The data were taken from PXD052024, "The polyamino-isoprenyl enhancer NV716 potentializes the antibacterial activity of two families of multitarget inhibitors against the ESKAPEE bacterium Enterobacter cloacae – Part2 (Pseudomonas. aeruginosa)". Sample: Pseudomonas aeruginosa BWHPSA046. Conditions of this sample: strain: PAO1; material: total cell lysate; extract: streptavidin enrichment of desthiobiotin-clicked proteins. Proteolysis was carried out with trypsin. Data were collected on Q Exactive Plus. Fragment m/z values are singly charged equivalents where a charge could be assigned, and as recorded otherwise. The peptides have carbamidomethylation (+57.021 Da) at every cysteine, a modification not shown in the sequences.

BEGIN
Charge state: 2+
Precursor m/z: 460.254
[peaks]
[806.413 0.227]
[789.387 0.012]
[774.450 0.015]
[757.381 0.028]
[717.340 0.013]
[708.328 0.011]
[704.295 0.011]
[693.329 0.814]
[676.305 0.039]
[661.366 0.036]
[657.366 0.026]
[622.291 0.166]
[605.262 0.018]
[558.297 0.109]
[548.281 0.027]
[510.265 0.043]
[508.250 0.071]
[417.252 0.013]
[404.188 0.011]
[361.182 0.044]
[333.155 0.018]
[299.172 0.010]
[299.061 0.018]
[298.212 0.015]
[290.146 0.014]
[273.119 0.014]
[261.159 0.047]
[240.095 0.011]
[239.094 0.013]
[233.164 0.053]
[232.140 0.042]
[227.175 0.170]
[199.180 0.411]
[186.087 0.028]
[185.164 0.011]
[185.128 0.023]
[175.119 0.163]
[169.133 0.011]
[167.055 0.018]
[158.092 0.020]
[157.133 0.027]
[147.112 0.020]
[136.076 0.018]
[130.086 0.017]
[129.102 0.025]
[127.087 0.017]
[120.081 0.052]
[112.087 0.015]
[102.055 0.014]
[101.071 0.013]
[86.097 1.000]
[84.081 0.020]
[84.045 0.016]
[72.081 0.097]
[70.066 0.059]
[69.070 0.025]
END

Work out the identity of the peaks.
  86.097 Imm-L/I
  693.329 y6+
  199.180 a2+
  806.413 y7+
  227.175 b2+
  622.291 y5+
  175.119 y1+
  508.250 y4+
  120.081 Imm-F
  361.182 y3+
  676.305 y6-NH3+
  186.087 internal-AN
  157.133 internal-LA-CO
  185.128 internal-LA
  158.092 y1-NH3+
  605.262 y5-NH3+
  333.155 internal-ANF
  298.212 b3+
  112.087 Imm-R-NH3
  273.119 y2-NH3+
  290.146 y2+
  789.387 y7-NH3+
  299.172 internal-LAN

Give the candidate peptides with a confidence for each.
ILANFADR - 99%